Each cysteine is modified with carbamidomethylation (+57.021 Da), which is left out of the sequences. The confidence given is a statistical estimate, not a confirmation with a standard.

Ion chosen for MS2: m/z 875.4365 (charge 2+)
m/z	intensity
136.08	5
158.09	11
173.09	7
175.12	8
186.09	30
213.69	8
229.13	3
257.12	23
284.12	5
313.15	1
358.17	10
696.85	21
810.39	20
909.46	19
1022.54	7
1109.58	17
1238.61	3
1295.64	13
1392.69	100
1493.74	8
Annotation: imm(Y) = 136.08, a2 = 158.09, int AT = 173.09, y1 = 175.12, b2 = 186.09, a3 = 229.13, b3 = 257.12, int PGQ[Deamidated] = 284.12, b4 = 358.17, y12^2 = 696.85, y6 = 810.39, y7 = 909.46, y8 = 1022.54, y9 = 1109.58, y10 = 1238.61, y11 = 1295.64, y12 = 1392.69, y13 = 1493.74
Proposed sequence: NAATPGQ[Deamidated]SLVCQYLAR
Estimated confidence: 0.98
Modified residues: deamidation on Q7; Calculated monoisotopic mass: 1748.8516 Da; Backbone bonds with an ion: 10 of 15; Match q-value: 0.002; Measured neutral mass: 1748.858 Da; Residues the ladder does not order: N1-A2, C11-A15

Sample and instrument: Digested with trypsin. The experiment used Q Exactive as its mass spectrometer.